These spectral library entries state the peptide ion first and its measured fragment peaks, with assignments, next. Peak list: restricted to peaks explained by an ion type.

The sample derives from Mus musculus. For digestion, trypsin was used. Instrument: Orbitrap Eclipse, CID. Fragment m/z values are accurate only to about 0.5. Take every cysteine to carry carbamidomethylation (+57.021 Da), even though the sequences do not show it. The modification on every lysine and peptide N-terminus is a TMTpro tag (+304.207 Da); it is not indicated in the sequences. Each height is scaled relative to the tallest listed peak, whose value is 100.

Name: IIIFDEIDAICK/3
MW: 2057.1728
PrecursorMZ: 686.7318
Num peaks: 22
362.8 3 y3(2+)
451.4 26 y1
452.4 3 y1 13C
518.5 16 b6(2+)
531.5 4 b2
574.8 25 b7(2+)
611.5 100 y2
632.3 14 b8(2+)
644.4 9 b3
645.4 2 b3 13C
668.0 72 b9(2+)
724.5 79 y3
791.6 7 b4
795.5 4 y4
804.4 10 b11(2+)
906.5 2 b5
910.5 5 y5
1035.8 13 b6
1148.8 4 b7
1263.8 3 b8
1334.8 5 b9
1447.8 2 b10
Probability: 99%